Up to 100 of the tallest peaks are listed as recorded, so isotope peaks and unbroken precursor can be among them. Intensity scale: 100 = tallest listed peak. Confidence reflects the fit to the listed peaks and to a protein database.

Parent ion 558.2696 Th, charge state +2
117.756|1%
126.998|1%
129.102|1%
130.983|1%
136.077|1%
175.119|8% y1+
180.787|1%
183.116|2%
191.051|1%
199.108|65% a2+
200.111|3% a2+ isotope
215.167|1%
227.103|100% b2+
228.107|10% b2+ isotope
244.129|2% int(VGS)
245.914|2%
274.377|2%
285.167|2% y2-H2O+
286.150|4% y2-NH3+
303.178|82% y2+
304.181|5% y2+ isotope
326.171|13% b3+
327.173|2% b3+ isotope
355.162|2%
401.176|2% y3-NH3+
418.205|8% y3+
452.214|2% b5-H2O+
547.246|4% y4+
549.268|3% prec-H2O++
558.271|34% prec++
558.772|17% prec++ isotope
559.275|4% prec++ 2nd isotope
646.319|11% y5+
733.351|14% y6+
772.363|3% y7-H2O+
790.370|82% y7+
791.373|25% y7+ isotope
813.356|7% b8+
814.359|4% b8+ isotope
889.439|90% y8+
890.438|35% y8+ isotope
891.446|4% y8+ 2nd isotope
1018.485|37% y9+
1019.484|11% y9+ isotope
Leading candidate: PEVGSVEDQR, probability 99%
Mods: none
Formula: C45H74N14O19
Theoretical neutral mass: 1114.5255 Da
Backbone bonds with an ion: 9 of 9
Species: Homo sapiens

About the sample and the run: Biological source: Homo sapiens. The method of fragmentation was HCD.